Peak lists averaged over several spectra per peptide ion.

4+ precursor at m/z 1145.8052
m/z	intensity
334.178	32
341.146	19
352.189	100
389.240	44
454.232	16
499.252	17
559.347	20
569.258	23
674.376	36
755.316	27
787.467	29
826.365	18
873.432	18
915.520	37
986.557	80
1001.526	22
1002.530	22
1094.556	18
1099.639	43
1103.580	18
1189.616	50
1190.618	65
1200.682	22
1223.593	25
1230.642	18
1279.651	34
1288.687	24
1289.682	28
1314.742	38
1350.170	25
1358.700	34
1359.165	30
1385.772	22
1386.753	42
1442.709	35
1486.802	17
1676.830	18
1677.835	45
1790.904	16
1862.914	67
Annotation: y3 (389.240), y5 (559.347), y6 (674.376), y7 (787.467), b15-H2O 2+ (873.432), y8 (915.520), y9 (986.557), y10 (1099.639), y11 (1200.682), b11 (1279.651), y12 (1314.742), y13 (1385.772), b12 (1442.709), y14 (1486.802), b16 (1862.914)
Putative peptide: WSDVVIHNNTLYYTGVPEN[Deamidated]LDADAFEQ[Deamidated]TANTLAQIDAVLEK
Conf.: fair
Competing matches: WSDVVIHNNTLYYTGVPEN[Deamidated]LDADAFEQTAN[Deamidated]TLAQIDAVLEK - speculative
Source protein: RutC family protein YoaB (yoaB, P0AEB7)
Residues: 12-52

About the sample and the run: Species: Escherichia coli. Spectra were acquired by HCD fragmentation.